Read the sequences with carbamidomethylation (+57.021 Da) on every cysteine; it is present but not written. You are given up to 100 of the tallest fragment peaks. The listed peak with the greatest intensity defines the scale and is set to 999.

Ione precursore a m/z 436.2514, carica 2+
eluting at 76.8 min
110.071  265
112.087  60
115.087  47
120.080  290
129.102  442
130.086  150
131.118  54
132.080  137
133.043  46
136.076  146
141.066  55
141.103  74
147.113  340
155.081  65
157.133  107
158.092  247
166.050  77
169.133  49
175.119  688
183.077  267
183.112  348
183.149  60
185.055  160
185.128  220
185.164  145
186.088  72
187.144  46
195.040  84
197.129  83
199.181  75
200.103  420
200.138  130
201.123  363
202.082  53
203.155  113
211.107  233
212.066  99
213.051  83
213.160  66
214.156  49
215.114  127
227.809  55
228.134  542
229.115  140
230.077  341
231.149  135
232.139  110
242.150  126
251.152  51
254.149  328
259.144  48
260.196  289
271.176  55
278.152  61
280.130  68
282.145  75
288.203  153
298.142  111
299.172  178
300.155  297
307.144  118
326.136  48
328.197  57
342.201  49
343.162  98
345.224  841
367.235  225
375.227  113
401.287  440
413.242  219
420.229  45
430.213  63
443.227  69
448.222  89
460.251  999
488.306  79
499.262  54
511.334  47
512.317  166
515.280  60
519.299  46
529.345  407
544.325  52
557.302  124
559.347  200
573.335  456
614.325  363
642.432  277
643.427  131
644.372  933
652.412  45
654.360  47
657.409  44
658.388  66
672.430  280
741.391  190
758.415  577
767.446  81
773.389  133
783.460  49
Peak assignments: y1 +R 175.119, y2 +G 232.139, y3 +L 345.224, y4 +D 460.251, y5 +L 573.335, y6 +A 644.372, y7 +N 758.415, b2 +LN 228.134, b3 +A 299.172, y1-NH3 158.092, y2-NH3 215.114, y3-NH3 328.197, y4-NH3 443.227, y7-NH3 741.391, b2-NH3 211.107, b3-NH3 282.145, a2 200.138, a3 271.176, int(ALD) 300.155, int(LDL) 342.201, int(ALDL) 413.242, immonium R-NH3 112.087
Sequence: LNALDLGR (almost certain)
PTMs: none
Molecular formula: C37H66N12O12
Theoretical neutral mass: 870.4923 Da
Mass error: -4.7 ppm
Intensity explained: 39%
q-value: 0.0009
Taxon: Mus musculus

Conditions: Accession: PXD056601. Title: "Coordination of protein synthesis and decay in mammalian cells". Derived from Mus musculus. Protease for the digest: trypsin. Instrument: Orbitrap Exploris 480; fragmentation: HCD.